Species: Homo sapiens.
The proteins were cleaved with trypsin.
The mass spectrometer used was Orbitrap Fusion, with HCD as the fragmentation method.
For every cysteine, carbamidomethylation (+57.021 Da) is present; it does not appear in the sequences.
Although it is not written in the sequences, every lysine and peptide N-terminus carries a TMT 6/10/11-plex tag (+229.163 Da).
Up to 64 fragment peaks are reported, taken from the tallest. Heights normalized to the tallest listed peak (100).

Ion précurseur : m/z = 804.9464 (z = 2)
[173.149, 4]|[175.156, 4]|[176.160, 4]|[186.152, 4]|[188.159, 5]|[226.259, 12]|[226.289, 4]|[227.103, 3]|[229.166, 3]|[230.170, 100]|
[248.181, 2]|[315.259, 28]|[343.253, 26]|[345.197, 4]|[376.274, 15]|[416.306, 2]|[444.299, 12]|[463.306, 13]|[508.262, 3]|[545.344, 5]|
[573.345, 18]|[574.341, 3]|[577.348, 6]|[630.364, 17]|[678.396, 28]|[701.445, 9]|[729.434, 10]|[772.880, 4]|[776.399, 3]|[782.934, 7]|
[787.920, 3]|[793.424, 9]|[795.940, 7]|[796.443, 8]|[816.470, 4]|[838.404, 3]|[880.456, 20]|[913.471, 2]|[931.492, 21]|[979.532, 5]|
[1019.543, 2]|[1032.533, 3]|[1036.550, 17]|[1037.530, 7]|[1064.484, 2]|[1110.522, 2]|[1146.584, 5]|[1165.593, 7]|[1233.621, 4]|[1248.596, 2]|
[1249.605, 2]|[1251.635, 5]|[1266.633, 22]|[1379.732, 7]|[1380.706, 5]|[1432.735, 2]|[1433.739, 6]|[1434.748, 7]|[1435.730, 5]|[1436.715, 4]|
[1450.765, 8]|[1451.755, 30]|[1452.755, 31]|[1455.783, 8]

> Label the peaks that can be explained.
230.170 = intact tag, 678.396 = y4, 315.259 = a1, 343.253 = b1, 1266.633 = y10, 931.492 = b7, 880.456 = y6, 573.345 = b3, 630.364 = b4, 1036.550 = y8, 376.274 = y1, 463.306 = y2, 444.299 = b2, 729.434 = b5, 793.424 = y5, 796.443 = parent-NH3^2, 795.940 = parent-H2O^2, 1165.593 = y9, 577.348 = y3, 545.344 = a3, 979.532 = y7, 1146.584 = b9, 816.470 = b6, 1233.621 = b10, 1032.533 = b8, 776.399 = y5-NH3, 416.306 = a2, 1249.605 = y10-NH3, 913.471 = b7-H2O

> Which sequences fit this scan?
ITEGVSDTNSK
Certainty: 99%

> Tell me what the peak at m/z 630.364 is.
m/z 630.364 is identified as b4, representing the first 4 residues (ITEG), charge 1+.